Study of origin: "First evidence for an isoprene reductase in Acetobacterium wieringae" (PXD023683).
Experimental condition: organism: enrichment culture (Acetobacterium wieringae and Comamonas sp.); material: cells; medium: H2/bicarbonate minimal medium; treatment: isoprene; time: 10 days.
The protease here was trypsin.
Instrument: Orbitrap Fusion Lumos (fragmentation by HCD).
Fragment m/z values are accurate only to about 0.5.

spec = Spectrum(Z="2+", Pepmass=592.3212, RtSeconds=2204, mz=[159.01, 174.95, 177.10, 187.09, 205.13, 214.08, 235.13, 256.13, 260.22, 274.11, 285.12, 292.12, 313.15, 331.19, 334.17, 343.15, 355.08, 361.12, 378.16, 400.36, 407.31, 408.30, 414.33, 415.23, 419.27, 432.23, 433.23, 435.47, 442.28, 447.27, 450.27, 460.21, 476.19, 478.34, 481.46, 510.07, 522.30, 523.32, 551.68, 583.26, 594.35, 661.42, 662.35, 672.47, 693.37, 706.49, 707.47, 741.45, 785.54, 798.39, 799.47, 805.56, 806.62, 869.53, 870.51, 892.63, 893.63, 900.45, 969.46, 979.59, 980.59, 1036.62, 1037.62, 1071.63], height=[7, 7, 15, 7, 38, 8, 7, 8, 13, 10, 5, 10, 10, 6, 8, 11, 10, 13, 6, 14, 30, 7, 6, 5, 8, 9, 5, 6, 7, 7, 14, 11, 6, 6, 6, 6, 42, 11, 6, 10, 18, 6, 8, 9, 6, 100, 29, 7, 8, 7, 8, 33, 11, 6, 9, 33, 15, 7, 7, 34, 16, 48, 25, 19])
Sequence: FGSSVIAN[Deamidated]FIK [very strong]
Modifications: deamidation on N8; Molecular formula: C56H86N12O16; Monoisotopic mass: 1182.6285 Da; Mass error: -0.5 ppm; Explained intensity: 63%; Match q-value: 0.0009; Order not fixed by the main ion series: I6-A7, I10-K11
Fragment assignments: a(2) = 177.10 | b(2)-H2O = 187.09 | b(2) = 205.13 | y(2) = 260.22 | b(3)-H2O = 274.11 | b(3) = 292.12 | b(4)-H2O = 361.12 | y(3) = 407.31 | y(3) M+1 = 408.30 | a(5) = 450.27 | b(5)-H2O = 460.21 | b(5) = 478.34 | y(4) = 522.30 | y(4) M+1 = 523.32 | p-H2O^2 = 583.26 | b(7) = 662.35 | y(6) = 706.49 | y(6) M+1 = 707.47 | y(7) = 805.56 | y(7) M+1 = 806.62 | y(8) = 892.63 | y(8) M+1 = 893.63 | y(9) = 979.59 | y(9) M+1 = 980.59 | y(10) = 1036.62